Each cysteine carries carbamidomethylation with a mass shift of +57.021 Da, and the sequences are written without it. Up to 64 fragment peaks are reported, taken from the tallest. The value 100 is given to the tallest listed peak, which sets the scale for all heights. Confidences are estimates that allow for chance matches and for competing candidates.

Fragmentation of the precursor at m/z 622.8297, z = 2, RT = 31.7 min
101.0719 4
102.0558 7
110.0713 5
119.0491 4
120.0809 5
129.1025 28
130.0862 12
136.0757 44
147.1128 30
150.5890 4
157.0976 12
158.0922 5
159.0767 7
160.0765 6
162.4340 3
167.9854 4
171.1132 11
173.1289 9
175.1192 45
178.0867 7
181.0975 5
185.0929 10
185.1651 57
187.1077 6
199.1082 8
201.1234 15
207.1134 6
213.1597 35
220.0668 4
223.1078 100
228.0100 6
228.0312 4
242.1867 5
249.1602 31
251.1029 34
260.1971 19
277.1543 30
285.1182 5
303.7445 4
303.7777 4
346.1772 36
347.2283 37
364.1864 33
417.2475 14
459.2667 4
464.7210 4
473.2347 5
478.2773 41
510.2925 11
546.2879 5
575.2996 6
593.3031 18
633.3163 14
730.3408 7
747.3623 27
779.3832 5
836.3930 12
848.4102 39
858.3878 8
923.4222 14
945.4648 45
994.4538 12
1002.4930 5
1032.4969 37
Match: VLSPTNSELER 99%
Modifications: none
Chemical formula: C52H89N15O20
Calculated mass: 1243.6408 Da
Intensity explained: 32%
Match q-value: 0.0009
Measured neutral mass: 1243.645 Da
Stretches of unproven order: V1-L2, L9-E10
Peak labels: 175.1192 y1, 417.2475 y3, 546.2879 y4, 633.3163 y5, 747.3623 y6, 848.4102 y7, 945.4648 y8, 473.2347 y8²⁺, 1032.4969 y9, 213.1597 b2, 158.0922 y1-NH3, 730.3408 y6-NH3, 464.7210 y8-NH3²⁺, 185.1651 a2, 102.0558 E immonium

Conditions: The sample under study is from Drosophila melanogaster. The sample: extract: affinity pull-down. Cleavage enzyme: trypsin. Instrument: Q Exactive, HCD.